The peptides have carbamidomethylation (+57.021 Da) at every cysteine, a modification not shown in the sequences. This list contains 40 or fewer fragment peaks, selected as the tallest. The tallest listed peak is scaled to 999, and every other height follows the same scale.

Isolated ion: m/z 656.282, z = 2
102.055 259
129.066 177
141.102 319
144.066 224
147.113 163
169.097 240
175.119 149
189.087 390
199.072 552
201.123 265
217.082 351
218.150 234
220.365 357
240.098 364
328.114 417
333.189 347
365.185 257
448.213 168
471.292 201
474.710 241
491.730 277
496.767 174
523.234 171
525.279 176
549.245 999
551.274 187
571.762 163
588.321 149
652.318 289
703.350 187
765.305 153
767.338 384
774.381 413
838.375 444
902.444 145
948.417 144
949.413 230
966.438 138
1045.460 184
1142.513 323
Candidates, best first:
* DTEQADTWM[Oxidation]AK	0.99
Modifications: oxidation on M9; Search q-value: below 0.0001; Observed mass: 1310.549 Da; Order taken from the database: D1-T2
Ions assigned:
y1: 147.11
y2: 218.15
y3: 365.19
y4: 551.27
y5: 652.32
y6: 767.34
y7: 838.38
y8: 966.44
b2: 217.08
y2-NH3: 201.12
y7-CH4SO: 774.38
y8-CH4SO: 902.44
y8-H2O: 948.42
y8-NH3: 949.41
y8-H2O++: 474.71
b2-H2O: 199.07
b3-H2O: 328.11
a2: 189.09
imm. E: 102.06

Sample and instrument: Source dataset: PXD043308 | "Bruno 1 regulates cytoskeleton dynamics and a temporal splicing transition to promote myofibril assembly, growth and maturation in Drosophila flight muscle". Sample: Drosophila melanogaster. Sample details: material: flight muscle. The proteins had been digested by trypsin. The spectra come from Q Exactive HF, and fragmentation was by HCD.